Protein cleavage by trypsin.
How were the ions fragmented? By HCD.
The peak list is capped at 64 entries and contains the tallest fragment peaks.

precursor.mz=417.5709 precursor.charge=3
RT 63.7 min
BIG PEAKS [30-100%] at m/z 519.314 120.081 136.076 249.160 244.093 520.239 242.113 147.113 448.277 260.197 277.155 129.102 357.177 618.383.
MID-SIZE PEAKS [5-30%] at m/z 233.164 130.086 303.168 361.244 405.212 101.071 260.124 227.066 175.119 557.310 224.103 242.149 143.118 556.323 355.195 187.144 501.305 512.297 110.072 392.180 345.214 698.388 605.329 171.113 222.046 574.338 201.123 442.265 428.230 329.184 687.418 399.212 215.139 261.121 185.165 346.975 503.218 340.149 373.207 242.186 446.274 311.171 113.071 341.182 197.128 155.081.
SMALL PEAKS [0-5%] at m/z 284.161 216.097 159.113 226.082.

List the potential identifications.
YIQDIVASTLK
ID confidence: very strong, 99%

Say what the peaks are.
101.071 -> Q immonium; 129.102 -> y1-H2O; 130.086 -> y1-NH3; 136.076 -> Y immonium; 143.118 -> internal VA-CO; 147.113 -> y1; 171.113 -> internal VA; 187.144 -> internal TL-CO; 197.128 -> internal TL-H2O; 215.139 -> internal TL; 216.097 -> internal QD-CO; 242.113 -> internal AST-H2O; 242.149 -> internal IQ; 242.186 -> y2-H2O; 244.093 -> internal QD; 249.160 -> a2; 260.124 -> internal AST; 260.197 -> y2; 277.155 -> b2; 357.177 -> internal IQD; 361.244 -> y3; 373.207 -> internal ASTL; 405.212 -> b3; 448.277 -> y4; 501.305 -> y5-H2O; 503.218 -> b4-NH3; 519.314 -> y5; 520.239 -> b4; 618.383 -> y6

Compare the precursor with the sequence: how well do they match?
Theoretical m/z = 417.5712, thus error = -0.7 ppm.

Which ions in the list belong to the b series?
b2, b3 and b4.

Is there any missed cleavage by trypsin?
None were missed.

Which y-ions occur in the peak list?
y1, y2, y3, y4, y5 and y6.